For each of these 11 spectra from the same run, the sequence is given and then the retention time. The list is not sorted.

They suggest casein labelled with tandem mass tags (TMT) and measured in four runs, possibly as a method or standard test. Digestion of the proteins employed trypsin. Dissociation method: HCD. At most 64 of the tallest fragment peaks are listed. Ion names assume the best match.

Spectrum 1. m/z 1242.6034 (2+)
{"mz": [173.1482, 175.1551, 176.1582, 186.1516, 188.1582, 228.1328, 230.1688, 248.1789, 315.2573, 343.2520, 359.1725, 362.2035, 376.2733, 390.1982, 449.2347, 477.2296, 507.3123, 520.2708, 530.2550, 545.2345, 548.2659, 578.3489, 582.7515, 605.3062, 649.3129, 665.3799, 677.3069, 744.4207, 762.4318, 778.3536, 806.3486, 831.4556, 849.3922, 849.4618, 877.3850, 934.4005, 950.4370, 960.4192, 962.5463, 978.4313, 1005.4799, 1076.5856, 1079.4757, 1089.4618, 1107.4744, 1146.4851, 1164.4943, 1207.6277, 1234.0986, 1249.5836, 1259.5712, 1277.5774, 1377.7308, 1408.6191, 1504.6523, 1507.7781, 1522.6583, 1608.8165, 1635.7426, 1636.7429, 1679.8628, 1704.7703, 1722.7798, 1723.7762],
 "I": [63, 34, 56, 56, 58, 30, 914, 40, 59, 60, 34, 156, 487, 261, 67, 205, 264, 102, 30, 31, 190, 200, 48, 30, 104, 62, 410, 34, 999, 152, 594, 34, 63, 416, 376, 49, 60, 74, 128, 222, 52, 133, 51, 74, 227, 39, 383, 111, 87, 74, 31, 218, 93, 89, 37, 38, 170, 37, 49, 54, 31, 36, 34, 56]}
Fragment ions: y1 +K[TMT6plex] at 376.2733 | y2 +M at 507.3123 | y3 +A at 578.3489 | y4 +S at 665.3799 | y5 +P at 762.4318 | y6 +S at 849.4618 | y7 +L at 962.5463 | y8 +N at 1076.5856 | y9 +M at 1207.6277 | y11 +GL at 1377.7308 | b1 +[TMT6plex]-C[Carbamidomethyl] at 390.1982 | b2 +S at 477.2296 | b3 +A at 548.2659 | b4 +E at 677.3069 | b5 +E at 806.3486 | b6 +A at 877.3850 | b7 +T at 978.4313 | b8 +E at 1107.4744 | b9 +G at 1164.4943 | b10 +L at 1277.5774 | b11 +M at 1408.6191 | b12 +N at 1522.6583 | b13 +L at 1635.7426 | b14 +S at 1722.7798 | y5-H2O at 744.4207 | y6-H2O at 831.4556 | b3-H2O at 530.2550 | b7-H2O at 960.4192 | b8-H2O at 1089.4618 | b9-H2O at 1146.4851 | b10-H2O at 1259.5712 | b12-H2O at 1504.6523 | b14-H2O at 1704.7703 | a1 at 362.2035 | a2 at 449.2347 | a3 at 520.2708 | a4 at 649.3129 | a5 at 778.3536 | a6 at 849.3922 | a7 at 950.4370 | a8 at 1079.4757 | a10 at 1249.5836 | prec-NH3++ at 1234.0986 | int(NL) at 228.1328 | int(LMN) at 359.1725 | cleaved tag at 230.1688 | b13 M+1 at 1636.7429 | b14 M+1 at 1723.7762
Sequences that fit:
  [TMT6plex]-C[Carbamidomethyl]SAEEATEGLMNLSPSAMK[TMT6plex]: 0.99
RT (min): 22.3

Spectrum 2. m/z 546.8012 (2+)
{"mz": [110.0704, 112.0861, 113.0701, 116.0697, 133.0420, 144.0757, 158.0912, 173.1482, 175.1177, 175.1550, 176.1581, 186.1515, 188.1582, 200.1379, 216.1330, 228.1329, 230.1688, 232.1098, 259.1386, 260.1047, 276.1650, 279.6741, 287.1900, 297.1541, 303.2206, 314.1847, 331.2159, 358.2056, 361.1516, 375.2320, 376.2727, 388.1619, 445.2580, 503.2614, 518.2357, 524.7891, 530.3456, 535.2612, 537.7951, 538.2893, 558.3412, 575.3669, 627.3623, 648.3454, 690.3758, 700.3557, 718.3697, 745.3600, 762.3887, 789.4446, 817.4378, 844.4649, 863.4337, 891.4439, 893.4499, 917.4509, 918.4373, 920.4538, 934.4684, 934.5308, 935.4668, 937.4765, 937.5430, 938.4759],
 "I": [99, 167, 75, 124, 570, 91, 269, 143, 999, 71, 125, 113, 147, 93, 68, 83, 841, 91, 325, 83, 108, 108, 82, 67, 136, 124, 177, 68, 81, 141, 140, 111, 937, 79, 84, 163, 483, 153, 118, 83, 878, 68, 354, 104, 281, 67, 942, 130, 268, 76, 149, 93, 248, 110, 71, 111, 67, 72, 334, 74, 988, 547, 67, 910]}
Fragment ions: y1 +R at 175.1177 | y2 +T at 276.1650 | y3 +V at 375.2320 | y4 +C[Carbamidomethyl] at 535.2612 | y5 +I at 648.3454 | y6 +N at 762.3887 | b1 +[TMT6plex]-T at 331.2159 | b2 +N at 445.2580 | b3 +I at 558.3412 | b4 +C[Carbamidomethyl] at 718.3697 | b5 +V at 817.4378 | y1-NH3 at 158.0912 | y2-NH3 at 259.1386 | y3-NH3 at 358.2056 | y4-NH3 at 518.2357 | y6-NH3 at 745.3600 | b4-H2O at 700.3557 | a1 at 303.2206 | a3 at 530.3456 | a4 at 690.3758 | a5 at 789.4446 | prec-H2O++ at 537.7951 | prec-NH3++ at 538.2893 | int(NI-CO) at 200.1379 | int(NI) at 228.1329 | int(C[Carbamidomethyl]V-CO) at 232.1098 | int(C[Carbamidomethyl]V) at 260.1047 | int(C[Carbamidomethyl]VT) at 361.1516 | int(NIC[Carbamidomethyl]) at 388.1619 | Imm-R-NH3 at 112.0861 | Imm-C(cam) at 133.0420 | cleaved tag at 230.1688
Sequences that fit:
  [TMT6plex]-TNIC[Carbamidomethyl]VTR: 0.99
RT (min): 11.0

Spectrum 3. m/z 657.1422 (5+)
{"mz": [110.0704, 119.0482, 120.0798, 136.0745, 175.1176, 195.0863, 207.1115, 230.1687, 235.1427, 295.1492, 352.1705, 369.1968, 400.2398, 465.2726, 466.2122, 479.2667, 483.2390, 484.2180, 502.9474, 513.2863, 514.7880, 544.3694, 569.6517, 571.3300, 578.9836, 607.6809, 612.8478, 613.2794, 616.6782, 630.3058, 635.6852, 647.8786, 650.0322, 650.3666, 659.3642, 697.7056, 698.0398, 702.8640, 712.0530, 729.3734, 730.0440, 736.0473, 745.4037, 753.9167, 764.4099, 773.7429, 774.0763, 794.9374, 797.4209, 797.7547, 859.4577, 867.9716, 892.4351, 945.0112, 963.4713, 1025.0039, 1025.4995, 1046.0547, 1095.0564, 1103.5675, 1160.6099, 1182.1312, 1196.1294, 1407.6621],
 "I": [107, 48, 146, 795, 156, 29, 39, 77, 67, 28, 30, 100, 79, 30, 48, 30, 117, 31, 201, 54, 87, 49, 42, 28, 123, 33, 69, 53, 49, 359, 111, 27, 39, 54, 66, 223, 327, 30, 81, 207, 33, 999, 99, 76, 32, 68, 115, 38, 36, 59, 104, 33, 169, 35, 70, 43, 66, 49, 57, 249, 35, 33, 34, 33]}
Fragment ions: y1 +R at 175.1176 | y3 +GH at 369.1968 | y4 +N at 483.2390 | y5 +F at 630.3058 | y6 +V at 729.3734 | y7 +Y at 892.4351 | y8 +A at 963.4713 | b5++ at 400.2398 | b7++ +PE at 513.2863 | b9++ +LR at 647.8786 | b11++ +PD at 753.9167 | b11+++ at 502.9474 | b13++ +VE at 867.9716 | b13+++ at 578.9836 | b14+++ +L at 616.6782 | b15+++ +G at 635.6852 | b16+++ +A at 659.3642 | b17++ +D at 1046.0547 | b17+++ at 697.7056 | b18++ +D at 1103.5675 | b18+++ at 736.0473 | b19+++ +L at 773.7429 | b20+++ +A at 797.4209 | y2-NH3 at 295.1492 | y3-NH3 at 352.1705 | y4-NH3 at 466.2122 | y5-NH3 at 613.2794 | b11-NH3++ at 745.4037 | b12-NH3++ at 794.9374 | b13-NH3++ at 859.4577 | b18-NH3++ at 1095.0564 | int(GH) at 195.0863 | Imm-H at 110.0704 | Imm-F at 120.0798 | Imm-Y at 136.0745 | cleaved tag at 230.1687 | b17+++ M+1 at 698.0398 | b19+++ M+1 at 774.0763 | b20+++ M+1 at 797.7547
Sequences that fit:
  [TMT6plex]-VGWARPELRPDVELGADDLAYVFNGHR: 0.99
RT (min): 24.0

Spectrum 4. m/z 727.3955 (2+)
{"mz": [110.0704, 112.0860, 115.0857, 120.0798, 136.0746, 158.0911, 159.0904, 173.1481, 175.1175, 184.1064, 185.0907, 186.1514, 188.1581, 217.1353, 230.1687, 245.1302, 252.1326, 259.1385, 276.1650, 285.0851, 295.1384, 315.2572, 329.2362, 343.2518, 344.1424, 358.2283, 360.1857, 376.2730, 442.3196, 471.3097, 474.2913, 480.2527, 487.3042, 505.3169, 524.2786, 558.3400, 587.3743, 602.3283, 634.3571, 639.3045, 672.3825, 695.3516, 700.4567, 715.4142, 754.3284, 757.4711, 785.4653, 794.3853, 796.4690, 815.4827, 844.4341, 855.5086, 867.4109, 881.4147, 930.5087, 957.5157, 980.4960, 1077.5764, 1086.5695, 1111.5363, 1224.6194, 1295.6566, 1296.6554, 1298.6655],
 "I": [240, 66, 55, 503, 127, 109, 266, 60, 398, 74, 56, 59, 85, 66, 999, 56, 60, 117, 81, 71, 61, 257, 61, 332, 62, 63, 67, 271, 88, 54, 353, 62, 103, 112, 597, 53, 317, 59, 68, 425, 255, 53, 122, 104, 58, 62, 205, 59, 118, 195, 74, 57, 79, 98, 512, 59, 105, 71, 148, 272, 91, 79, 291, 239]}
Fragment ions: y1 +R at 175.1175 | y2 +T at 276.1650 | y4 +FT at 524.2786 | y5 +D at 639.3045 | y6 +D at 754.3284 | y7 +L at 867.4109 | y8 +L at 980.4960 | y9 +M at 1111.5363 | b1 +[TMT6plex]-I at 343.2518 | b2 +M at 474.2913 | b3 +L at 587.3743 | b4 +L at 700.4567 | b5 +D at 815.4827 | b6 +D at 930.5087 | b7 +F at 1077.5764 | y1-NH3 at 158.0911 | y2-NH3 at 259.1385 | y3-NH3 at 360.1857 | a1 at 315.2572 | int(ML-CO) at 217.1353 | int(ML) at 245.1302 | int(LDD) at 344.1424 | Imm-R-NH3 at 112.0860 | Imm-F at 120.0798 | cleaved tag at 230.1687
Sequences that fit:
  [TMT6plex]-IMLLDDFTTR: 0.99
RT (min): 26.3

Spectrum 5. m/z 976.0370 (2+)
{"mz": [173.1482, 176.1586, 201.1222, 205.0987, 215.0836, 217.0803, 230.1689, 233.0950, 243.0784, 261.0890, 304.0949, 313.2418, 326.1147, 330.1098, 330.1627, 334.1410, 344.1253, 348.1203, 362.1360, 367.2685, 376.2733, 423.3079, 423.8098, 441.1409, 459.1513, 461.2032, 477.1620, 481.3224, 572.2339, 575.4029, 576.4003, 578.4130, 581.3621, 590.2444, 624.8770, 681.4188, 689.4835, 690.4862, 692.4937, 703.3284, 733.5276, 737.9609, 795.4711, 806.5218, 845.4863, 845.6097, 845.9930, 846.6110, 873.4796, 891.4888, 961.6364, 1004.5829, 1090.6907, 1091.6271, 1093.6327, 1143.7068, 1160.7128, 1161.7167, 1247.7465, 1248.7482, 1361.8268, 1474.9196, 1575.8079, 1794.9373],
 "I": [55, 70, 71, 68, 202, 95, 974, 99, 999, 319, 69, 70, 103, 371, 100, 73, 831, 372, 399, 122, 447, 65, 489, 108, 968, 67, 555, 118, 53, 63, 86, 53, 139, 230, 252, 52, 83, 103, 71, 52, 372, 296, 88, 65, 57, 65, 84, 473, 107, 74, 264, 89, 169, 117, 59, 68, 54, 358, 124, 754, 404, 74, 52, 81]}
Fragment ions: y1 +K[TMT6plex] at 376.2733 | y2 +K[TMT6plex] at 733.5276 | y3 +I at 846.6110 | y4 +D at 961.6364 | y6 +AE at 1161.7167 | y6++ at 581.3621 | y7 +S at 1248.7482 | y7++ at 624.8770 | y8 +L at 1361.8268 | y8++ at 681.4188 | y9 +L at 1474.9196 | y9++ at 737.9609 | y10++ +D at 795.4711 | y11++ +T at 845.9930 | b2 +[Acetyl]-SM at 261.0890 | b3 +T at 362.1360 | b4 +D at 477.1620 | b5 +L at 590.2444 | b6 +L at 703.3284 | b12 at 1575.8079 | y6-H2O at 1143.7068 | b2-H2O at 243.0784 | b3-H2O at 344.1253 | b4-H2O at 459.1513 | b5-H2O at 572.2339 | a2 at 233.0950 | a3 at 334.1410 | int(LS) at 201.1222 | int(TD) at 217.0803 | int(MTD-H2O) at 330.1098 | int(TDL) at 330.1627 | int(MTD) at 348.1203 | int(MTDL) at 461.2032 | cleaved tag at 230.1689
Sequences that fit:
  [Acetyl]-SMTDLLSAEDIK[TMT6plex]K[TMT6plex]: 0.99
RT (min): 23.2

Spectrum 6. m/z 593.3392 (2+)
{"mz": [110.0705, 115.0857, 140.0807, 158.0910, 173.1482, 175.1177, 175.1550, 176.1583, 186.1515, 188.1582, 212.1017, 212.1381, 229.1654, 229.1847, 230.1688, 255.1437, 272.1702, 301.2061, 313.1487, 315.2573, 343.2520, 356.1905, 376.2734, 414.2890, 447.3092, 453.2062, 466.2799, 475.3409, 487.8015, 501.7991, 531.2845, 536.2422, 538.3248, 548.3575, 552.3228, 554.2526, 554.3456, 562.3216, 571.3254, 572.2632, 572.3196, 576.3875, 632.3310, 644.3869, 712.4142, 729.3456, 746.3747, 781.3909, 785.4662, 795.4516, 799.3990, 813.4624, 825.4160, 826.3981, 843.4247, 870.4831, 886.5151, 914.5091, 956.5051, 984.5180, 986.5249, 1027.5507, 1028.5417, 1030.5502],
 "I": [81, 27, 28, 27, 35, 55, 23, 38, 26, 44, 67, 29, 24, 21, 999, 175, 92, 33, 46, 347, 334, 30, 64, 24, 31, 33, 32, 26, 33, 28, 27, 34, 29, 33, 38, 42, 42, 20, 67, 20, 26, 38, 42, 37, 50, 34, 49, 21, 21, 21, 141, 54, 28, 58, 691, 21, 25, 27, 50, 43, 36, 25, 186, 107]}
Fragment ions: y1 +R at 175.1177 | y2 +P at 272.1702 | y5 +GTT at 531.2845 | y6 +T at 632.3310 | y7 +N at 746.3747 | y8 +P at 843.4247 | b1 +[TMT6plex]-I at 343.2520 | b3 +PN at 554.3456 | b5 +TG at 712.4142 | b6 +T at 813.4624 | b7 +T at 914.5091 | y1-NH3 at 158.0910 | y2-NH3 at 255.1437 | y3-NH3 at 356.1905 | y7-NH3 at 729.3456 | y8-H2O at 825.4160 | y8-NH3 at 826.3981 | b6-H2O at 795.4516 | a1 at 315.2573 | a6 at 785.4662 | a7 at 886.5151 | int(PN) at 212.1017 | int(PNT) at 313.1487 | int(PNTGTT) at 572.2632 | cleaved tag at 230.1688
Sequences that fit:
  [TMT6plex]-IPNTGTTPR: 0.99
RT (min): 11.4

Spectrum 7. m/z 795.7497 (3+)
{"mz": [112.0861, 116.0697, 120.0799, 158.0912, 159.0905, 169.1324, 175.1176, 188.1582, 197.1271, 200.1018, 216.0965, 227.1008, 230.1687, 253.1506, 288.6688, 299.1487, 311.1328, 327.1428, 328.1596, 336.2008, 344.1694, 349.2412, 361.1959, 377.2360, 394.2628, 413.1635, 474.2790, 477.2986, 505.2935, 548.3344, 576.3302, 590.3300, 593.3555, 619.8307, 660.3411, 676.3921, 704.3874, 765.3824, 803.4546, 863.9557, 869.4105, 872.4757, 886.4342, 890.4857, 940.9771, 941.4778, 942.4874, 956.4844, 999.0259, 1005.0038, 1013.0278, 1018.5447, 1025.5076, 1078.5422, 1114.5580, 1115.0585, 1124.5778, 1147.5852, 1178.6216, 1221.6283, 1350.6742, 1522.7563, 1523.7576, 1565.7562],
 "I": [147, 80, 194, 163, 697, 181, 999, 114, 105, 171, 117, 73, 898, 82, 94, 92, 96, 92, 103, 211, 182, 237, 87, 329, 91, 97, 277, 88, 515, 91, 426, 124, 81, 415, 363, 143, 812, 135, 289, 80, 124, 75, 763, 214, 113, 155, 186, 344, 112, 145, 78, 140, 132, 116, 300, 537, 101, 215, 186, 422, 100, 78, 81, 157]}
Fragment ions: y1 +R at 175.1176 | y2 +W at 361.1959 | y3 +L at 474.2790 | y5 +GE at 660.3411 | y7 +PE at 886.4342 | y10++ +PVR at 619.8307 | y16++ at 940.9771 | y17++ +Q at 1005.0038 | b1 +[TMT6plex]-F at 377.2360 | b2 +Q at 505.2935 | b3 +A at 576.3302 | b4 +Q at 704.3874 | b5 +V at 803.4546 | b6 +S at 890.4857 | b7 +Q at 1018.5447 | b8 +E at 1147.5852 | b15++ at 956.4844 | b16++ +L at 1013.0278 | y1-NH3 at 158.0912 | y2-NH3 at 344.1694 | y7-NH3 at 869.4105 | y8-NH3 at 1025.5076 | y9-NH3 at 1124.5778 | y10-NH3 at 1221.6283 | y11-NH3 at 1350.6742 | y13-NH3 at 1565.7562 | b6-H2O at 872.4757 | a1 at 349.2412 | a2 at 477.2986 | a3 at 548.3344 | a4 at 676.3921 | int(PV-CO) at 169.1324 | int(PV) at 197.1271 | int(QA) at 200.1018 | int(SQ) at 216.0965 | int(EP) at 227.1008 | int(QAQ) at 328.1596 | int(PEGE) at 413.1635 | Imm-R-NH3 at 112.0861 | Imm-F at 120.0799 | Imm-W at 159.0905 | cleaved tag at 230.1687 | y16++ M+1 at 941.4778
Sequences that fit:
  [TMT6plex]-FQAQVSQEPVRPEGELWR: 0.99
RT (min): 17.5

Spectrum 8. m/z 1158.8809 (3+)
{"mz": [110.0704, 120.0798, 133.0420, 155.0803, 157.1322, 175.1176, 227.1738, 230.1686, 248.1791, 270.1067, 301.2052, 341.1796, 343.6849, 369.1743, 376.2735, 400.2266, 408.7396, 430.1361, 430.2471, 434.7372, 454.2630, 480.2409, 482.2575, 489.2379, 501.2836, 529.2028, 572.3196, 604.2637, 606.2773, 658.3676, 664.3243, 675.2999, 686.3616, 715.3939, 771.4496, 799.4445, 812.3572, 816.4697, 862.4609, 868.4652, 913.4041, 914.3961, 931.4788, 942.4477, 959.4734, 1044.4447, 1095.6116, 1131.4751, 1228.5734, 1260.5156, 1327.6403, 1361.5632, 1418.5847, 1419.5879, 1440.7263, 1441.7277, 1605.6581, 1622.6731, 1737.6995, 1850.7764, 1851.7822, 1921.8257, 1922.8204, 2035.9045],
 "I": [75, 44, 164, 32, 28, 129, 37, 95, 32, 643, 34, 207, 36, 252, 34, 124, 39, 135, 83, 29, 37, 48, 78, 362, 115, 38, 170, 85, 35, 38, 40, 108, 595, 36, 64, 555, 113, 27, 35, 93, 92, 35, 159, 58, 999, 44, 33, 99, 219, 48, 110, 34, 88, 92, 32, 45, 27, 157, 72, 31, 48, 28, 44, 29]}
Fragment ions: y1 +R at 175.1176 | y4 +AQD at 489.2379 | y5 +D at 604.2637 | y6 +A at 675.2999 | y7 +H at 812.3572 | y8 +T at 913.4041 | y9 +M at 1044.4447 | y10 +S at 1131.4751 | y11 +E at 1260.5156 | y12 +T at 1361.5632 | y13 +G at 1418.5847 | y15 +GF at 1622.6731 | y16 +D at 1737.6995 | y17 +I at 1850.7764 | y18 +A at 1921.8257 | b1 +[TMT6plex]-A at 301.2052 | b2 +E at 430.2471 | b3 +A at 501.2836 | b4 +A at 572.3196 | b5 +N at 686.3616 | b6 +L at 799.4445 | b7 +C[Carbamidomethyl] at 959.4734 | b10 +PGD at 1228.5734 | b11 +V at 1327.6403 | b12 +I at 1440.7263 | y15-NH3 at 1605.6581 | b7-NH3 at 942.4477 | a5 at 658.3676 | a6 at 771.4496 | a7 at 931.4788 | int(PG) at 155.0803 | int(IL) at 227.1738 | int(PGD) at 270.1067 | int(PGDV) at 369.1743 | int(C[Carbamidomethyl]PGD) at 430.1361 | int(PGDVI) at 482.2575 | Imm-H at 110.0704 | Imm-F at 120.0798 | Imm-C(cam) at 133.0420 | cleaved tag at 230.1686 | y13 M+1 at 1419.5879 | b12 M+1 at 1441.7277 | y17 M+1 at 1851.7822 | y18 M+1 at 1922.8204
Sequences that fit:
  [TMT6plex]-AEAANLC[Carbamidomethyl]PGDVILAIDGFGTESMTHADAQDR: 0.99
RT (min): 29.0

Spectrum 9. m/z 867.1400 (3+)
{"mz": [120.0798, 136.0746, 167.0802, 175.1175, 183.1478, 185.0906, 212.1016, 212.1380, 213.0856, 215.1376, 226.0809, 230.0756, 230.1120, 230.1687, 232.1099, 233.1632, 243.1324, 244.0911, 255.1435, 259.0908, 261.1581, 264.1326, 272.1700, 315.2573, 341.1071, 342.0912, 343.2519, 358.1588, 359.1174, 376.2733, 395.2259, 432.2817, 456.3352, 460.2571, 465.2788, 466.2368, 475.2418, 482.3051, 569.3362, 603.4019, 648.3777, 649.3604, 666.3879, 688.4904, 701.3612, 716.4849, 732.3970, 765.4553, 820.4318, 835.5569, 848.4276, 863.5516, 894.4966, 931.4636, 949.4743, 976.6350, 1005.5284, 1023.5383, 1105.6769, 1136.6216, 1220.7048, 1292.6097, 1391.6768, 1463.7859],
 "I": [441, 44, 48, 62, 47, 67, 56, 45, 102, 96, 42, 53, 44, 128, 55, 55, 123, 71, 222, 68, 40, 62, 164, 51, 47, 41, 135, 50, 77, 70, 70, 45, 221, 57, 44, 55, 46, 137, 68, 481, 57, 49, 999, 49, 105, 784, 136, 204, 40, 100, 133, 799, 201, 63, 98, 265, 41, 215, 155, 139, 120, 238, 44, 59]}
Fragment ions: y1 +R at 175.1175 | y2 +P at 272.1700 | y4 +PL at 482.3051 | y5 +S at 569.3362 | y6 +P at 666.3879 | y7 +V at 765.4553 | y8 +E at 894.4966 | y9 +E at 1023.5383 | y10 +L at 1136.6216 | b1 +[TMT6plex]-L at 343.2519 | b2 +L at 456.3352 | b3 +F at 603.4019 | b4 +L at 716.4849 | b5 +F at 863.5516 | b6 +L at 976.6350 | b7 +E at 1105.6769 | b8 +D at 1220.7048 | b10 +NE at 1463.7859 | y2-NH3 at 255.1435 | y4-NH3 at 465.2788 | y6-H2O at 648.3777 | y6-NH3 at 649.3604 | y9-H2O at 1005.5284 | a1 at 315.2573 | a4 at 688.4904 | a5 at 835.5569 | int(PS-H2O) at 167.0802 | int(PS) at 185.0906 | int(LE-CO) at 215.1376 | int(NE-H2O) at 226.0809 | int(DN) at 230.0756 | int(LF-CO) at 233.1632 | int(LE) at 243.1324 | int(NE) at 244.0911 | int(EE) at 259.0908 | int(LF) at 261.1581 | int(EDN-H2O) at 341.1071 | int(LED) at 358.1588 | int(EDN) at 359.1174 | int(PSPL) at 395.2259 | Imm-F at 120.0798 | cleaved tag at 230.1687
Sequences that fit:
  [TMT6plex]-LLFLFLEDNELEEVPSPLPR: 0.99
RT (min): 38.5

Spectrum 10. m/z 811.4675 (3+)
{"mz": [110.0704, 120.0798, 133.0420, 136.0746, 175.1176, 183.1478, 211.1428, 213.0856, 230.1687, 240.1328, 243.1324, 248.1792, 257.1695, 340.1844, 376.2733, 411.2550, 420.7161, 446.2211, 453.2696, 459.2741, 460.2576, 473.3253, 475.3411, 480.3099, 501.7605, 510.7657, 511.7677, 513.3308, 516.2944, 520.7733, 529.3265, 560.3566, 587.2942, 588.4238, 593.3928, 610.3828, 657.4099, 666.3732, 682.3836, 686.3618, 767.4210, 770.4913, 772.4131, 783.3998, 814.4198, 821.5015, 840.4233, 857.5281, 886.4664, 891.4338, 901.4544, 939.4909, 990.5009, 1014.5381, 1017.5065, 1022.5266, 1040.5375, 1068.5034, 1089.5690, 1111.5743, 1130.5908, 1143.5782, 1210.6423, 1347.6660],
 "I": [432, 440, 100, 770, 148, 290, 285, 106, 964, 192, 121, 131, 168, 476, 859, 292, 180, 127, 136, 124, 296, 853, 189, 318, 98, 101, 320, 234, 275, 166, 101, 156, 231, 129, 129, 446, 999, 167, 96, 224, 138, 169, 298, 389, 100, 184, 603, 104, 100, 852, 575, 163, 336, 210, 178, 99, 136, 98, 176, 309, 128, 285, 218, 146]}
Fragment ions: y1 +K[TMT6plex] at 376.2733 | y2 +P at 473.3253 | y3 +S at 560.3566 | y4 +P at 657.4099 | y5 +L at 770.4913 | b2 +[TMT6plex]-ET at 460.2576 | b5 +PPE at 783.3998 | b6 +G at 840.4233 | b7 +V at 939.4909 | b8 +T at 1040.5375 | b9 +A at 1111.5743 | b10 +V at 1210.6423 | b8-H2O at 1022.5266 | int(PLE) at 340.1844 | int(ILPS) at 411.2550 | int(PLEI) at 453.2696 | cleaved tag at 230.1687
Sequences that fit:
  [TMT6plex]-ETPPEGVTAVPLEILPSPK[TMT6plex]: 0.99
RT (min): 25.1

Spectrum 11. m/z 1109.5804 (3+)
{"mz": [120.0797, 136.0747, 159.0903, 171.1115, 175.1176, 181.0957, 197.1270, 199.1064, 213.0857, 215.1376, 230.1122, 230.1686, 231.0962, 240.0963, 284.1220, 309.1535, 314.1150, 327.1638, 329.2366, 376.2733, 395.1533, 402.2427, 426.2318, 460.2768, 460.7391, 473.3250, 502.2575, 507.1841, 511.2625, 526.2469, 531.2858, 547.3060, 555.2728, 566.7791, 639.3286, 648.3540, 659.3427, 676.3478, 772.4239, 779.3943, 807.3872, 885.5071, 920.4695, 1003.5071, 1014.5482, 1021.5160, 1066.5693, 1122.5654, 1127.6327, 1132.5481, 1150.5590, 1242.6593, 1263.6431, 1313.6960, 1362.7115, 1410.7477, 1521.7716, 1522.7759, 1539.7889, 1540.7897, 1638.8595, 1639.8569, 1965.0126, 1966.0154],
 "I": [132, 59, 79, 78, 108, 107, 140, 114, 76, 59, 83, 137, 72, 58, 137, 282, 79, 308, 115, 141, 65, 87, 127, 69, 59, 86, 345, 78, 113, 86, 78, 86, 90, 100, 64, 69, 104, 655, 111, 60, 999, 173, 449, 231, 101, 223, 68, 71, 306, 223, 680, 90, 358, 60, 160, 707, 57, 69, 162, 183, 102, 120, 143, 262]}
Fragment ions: y1 +R at 175.1176 | y3 +LN at 402.2427 | y4 +E at 531.2858 | y5 +Q at 659.3427 | y6 +L at 772.4239 | y7 +L at 885.5071 | y8 +E at 1014.5482 | y9 +L at 1127.6327 | y10 +D at 1242.6593 | y11 +A at 1313.6960 | y12 +P at 1410.7477 | y13 +E at 1539.7889 | y14 +V at 1638.8595 | y17 +PTQ at 1965.0126 | b1 +[TMT6plex]-V at 329.2366 | b2 +M at 460.2768 | b3 +S at 547.3060 | b4 +E at 676.3478 | b5 +M at 807.3872 | b6 +L at 920.4695 | b7 +T at 1021.5160 | b8 +E at 1150.5590 | b9 +L at 1263.6431 | b10 +V at 1362.7115 | y13-H2O at 1521.7716 | y13-NH3 at 1522.7759 | b7-H2O at 1003.5071 | b8-H2O at 1132.5481 | a4 at 648.3540 | a5 at 779.3943 | a8 at 1122.5654 | int(PT-CO) at 171.1115 | int(PT-H2O) at 181.0957 | int(VP) at 197.1270 | int(PT) at 199.1064 | int(TE-H2O) at 213.0857 | int(LT) at 215.1376 | int(TQ) at 230.1122 | int(TE) at 231.0962 | int(PAD) at 284.1220 | int(PTQ-H2O) at 309.1535 | int(PTQ) at 327.1638 | int(VPTQ) at 426.2318 | int(PADLE) at 526.2469 | int(PTQVE) at 555.2728 | int(PADLEL) at 639.3286 | cleaved tag at 230.1686 | y13 M+1 at 1540.7897 | y14 M+1 at 1639.8569 | y17 M+1 at 1966.0154
Sequences that fit:
  [TMT6plex]-VMSEMLTELVPTQVEPADLELLQELNR: 0.99
RT (min): 35.5